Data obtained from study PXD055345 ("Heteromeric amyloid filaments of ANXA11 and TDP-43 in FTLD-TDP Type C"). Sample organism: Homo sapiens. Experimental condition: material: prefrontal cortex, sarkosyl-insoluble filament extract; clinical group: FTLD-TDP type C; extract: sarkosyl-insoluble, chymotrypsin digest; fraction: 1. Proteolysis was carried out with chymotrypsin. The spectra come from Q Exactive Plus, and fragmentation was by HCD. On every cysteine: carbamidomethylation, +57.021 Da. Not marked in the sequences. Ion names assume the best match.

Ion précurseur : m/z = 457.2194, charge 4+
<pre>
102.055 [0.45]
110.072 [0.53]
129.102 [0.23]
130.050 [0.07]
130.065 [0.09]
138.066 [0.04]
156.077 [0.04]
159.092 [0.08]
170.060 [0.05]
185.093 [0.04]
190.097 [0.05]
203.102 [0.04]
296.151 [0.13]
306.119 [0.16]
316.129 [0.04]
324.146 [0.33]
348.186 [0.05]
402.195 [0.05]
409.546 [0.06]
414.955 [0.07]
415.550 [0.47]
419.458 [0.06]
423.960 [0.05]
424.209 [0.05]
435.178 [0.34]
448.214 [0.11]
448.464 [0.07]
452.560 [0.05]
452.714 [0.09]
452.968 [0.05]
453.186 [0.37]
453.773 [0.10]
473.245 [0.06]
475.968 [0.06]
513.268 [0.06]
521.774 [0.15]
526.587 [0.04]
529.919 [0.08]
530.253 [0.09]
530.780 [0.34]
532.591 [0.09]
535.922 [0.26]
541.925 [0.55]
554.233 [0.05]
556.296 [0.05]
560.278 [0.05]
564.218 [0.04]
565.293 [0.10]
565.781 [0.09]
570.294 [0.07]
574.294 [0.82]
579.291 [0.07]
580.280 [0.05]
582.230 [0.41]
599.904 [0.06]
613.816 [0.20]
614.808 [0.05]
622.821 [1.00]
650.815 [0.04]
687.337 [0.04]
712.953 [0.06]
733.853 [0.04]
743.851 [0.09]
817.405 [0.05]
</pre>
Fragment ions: 203.102 y2; 473.245 y5; 560.278 y6; 817.405 y8; 530.780 y10(2+); 574.294 y11(2+); 622.821 y12(2+); 415.550 y12(3+); 687.337 y13(2+); 324.146 b2; 453.186 b3; 582.230 b4; 541.925 b14(3+); 185.093 y2-18; 521.774 y10-18(2+); 565.293 y11-18(2+); 565.781 y11-17(2+); 613.816 y12-18(2+); 435.178 b3-18; 564.218 b4-18; 296.151 a2; 554.233 a4; 452.714 parent-18(4+); 452.968 parent-17(4+); 316.129 internal-WE; 102.055 imm. E; 110.072 imm. H; 159.092 imm. W
Best hit: HWEEPSSRKESRGGPS
Confidence in the match: very strong
Chemical formula: C76H116N26O27 | Intensity explained: 72% | Backbone bonds with an ion: 9 of 15 | Protein: Phosphatidylserine lipase ABHD16A (ABHD16A, O95870) | Measured neutral mass: 1824.848 Da | Cleavage: one end was not made by the enzyme | Order taken from the database: H1-W2, S7-R8, K9-E10, R12-G14, P15-S16